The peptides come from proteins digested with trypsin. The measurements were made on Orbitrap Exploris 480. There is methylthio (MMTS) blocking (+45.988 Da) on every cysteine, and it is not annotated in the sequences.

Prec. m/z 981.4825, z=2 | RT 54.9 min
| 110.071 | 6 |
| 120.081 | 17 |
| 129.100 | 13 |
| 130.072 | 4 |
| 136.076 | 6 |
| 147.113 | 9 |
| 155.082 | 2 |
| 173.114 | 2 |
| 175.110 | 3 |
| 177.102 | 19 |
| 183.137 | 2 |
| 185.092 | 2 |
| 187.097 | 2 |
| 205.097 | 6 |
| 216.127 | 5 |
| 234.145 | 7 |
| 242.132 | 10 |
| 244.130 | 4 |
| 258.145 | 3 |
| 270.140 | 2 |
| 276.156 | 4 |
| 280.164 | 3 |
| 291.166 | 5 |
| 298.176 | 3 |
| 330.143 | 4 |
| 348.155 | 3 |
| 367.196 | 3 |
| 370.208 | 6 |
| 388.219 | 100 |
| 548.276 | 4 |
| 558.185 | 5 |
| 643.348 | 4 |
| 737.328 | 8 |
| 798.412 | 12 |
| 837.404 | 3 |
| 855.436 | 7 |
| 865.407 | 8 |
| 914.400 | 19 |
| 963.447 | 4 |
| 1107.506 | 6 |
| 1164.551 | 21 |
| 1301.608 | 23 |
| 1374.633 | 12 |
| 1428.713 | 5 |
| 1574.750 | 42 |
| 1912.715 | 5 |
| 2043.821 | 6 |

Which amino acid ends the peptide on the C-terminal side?
The residue is lysine (K).

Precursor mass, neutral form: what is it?
1960.950 Da; that is (m/z − 1.00728) times 2.

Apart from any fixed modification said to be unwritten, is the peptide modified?
Modifications to report: none.

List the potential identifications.
YPSLSIHGIEGAFSDPGSK
Match probability: 0.99

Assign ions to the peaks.
* 110.071 = immonium H
* 120.081 = immonium F
* 136.076 = immonium Y
* 147.113 = y1
* 155.082 = internal PG
* 185.092 = internal PS
* 234.145 = y2
* 280.164 = internal PSL-H2O
* 291.166 = y3
* 298.176 = internal PSL
* 330.143 = b3-H2O
* 348.155 = b3
* 370.208 = y4-H2O
* 388.219 = y4
* 548.276 = b5
* 643.348 = b6-H2O
* 798.412 = b7
* 855.436 = b8
* 865.407 = y9
* 1164.551 = y12
* 1301.608 = y13
* 1574.750 = b15

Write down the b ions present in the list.
b3, b5, b7, b8 and b15.

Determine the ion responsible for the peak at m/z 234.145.
The signal at m/z 234.145 corresponds to y2, namely the last 2 residues (SK), charge 1+.

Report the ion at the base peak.
You are looking at y4 at m/z 388.219, which corresponds to the last 4 residues (PGSK), charge 1+.